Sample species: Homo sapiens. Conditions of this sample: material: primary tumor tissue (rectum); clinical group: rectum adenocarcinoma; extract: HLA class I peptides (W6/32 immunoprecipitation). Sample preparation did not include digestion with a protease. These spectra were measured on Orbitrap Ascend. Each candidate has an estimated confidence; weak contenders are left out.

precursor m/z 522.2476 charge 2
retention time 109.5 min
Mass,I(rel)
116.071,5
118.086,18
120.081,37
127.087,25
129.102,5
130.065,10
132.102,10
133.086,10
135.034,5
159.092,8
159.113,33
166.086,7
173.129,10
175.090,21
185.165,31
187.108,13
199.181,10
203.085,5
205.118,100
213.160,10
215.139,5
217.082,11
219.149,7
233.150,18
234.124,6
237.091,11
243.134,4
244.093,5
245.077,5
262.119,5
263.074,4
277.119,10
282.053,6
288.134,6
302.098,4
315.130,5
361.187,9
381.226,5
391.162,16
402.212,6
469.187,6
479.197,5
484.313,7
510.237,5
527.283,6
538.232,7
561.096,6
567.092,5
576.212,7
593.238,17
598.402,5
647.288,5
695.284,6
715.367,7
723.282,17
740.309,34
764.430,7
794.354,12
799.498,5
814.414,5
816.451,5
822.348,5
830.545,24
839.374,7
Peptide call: AMFENFVSV
Assignment confidence: almost certain
Molecular formula: C48H70N10O14S
Theoretical neutral mass: 1042.4794 Da
Precursor error: +1.2 ppm
Intensity explained: 43%
Bonds covered: 6 of 8
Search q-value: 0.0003
Organism: Homo sapiens
Observed mass: 1042.481 Da
Order not fixed by the main ion series: A1-M2, F3-E4
Fragment matches:
- 118.086: y1
- 120.081: Imm-F
- 175.090: a2
- 187.108: y2-H2O
- 203.085: b2
- 205.118: y2
- 361.187: int(NFV)
- 391.162: int(FEN)
- 479.197: b4
- 538.232: int(FENF)
- 576.212: b5-NH3
- 593.238: b5
- 723.282: b6-NH3
- 740.309: b6
- 822.348: b7-NH3
- 839.374: b7